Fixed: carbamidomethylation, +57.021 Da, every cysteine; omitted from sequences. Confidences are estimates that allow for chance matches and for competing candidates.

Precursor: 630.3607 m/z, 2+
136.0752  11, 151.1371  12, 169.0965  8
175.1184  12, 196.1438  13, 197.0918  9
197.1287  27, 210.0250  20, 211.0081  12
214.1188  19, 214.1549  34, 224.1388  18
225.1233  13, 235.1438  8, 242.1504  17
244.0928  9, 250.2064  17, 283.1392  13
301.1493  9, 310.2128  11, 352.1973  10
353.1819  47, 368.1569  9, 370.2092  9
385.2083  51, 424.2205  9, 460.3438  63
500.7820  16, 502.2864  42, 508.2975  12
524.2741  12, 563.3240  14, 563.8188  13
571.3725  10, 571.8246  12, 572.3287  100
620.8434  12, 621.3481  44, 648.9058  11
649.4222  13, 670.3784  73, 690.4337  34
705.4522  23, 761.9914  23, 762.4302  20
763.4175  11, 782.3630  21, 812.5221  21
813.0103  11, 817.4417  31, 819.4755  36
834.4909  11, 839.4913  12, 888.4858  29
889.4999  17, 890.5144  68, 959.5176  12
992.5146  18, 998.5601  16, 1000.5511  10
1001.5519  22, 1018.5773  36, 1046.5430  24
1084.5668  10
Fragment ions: y8 at 890.5144 | y4 at 460.3438 | b3-NH3 at 353.1819 | y7 at 819.4755 | y9 at 1018.5773 | y6 at 690.4337 | a2 at 214.1549 | y9-NH3 at 1001.5519 | b7-H2O at 782.3630 | b9-H2O at 992.5146 | b2-H2O at 224.1388 | b2 at 242.1504 | y2 at 250.2064 | y9-H2O++ at 500.7820 | b2-NH3 at 225.1233 | y1 at 151.1371 | internal-PIV at 310.2128 | b3-H2O at 352.1973 | y5-H2O at 571.3725 | b4-NH3 at 424.2205 | b3 at 370.2092
Peptide: QLQAETEPIVK(+4)
Estimated probability: 99%
Mods: a SILAC label on K11
Theoretical neutral mass: 1258.7071 Da
Cleavages seen: 7 of 10
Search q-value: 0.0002
Taxon: Homo sapiens

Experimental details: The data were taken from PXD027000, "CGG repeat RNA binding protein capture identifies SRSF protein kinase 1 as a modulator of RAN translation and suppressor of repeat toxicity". Sample origin: Homo sapiens. The sample: strain: HEK293T; material: cells; extract: FLAG pull-down of PP7-tagged RNA. The protease used was trypsin. How were the spectra acquired? On Orbitrap Fusion, using HCD.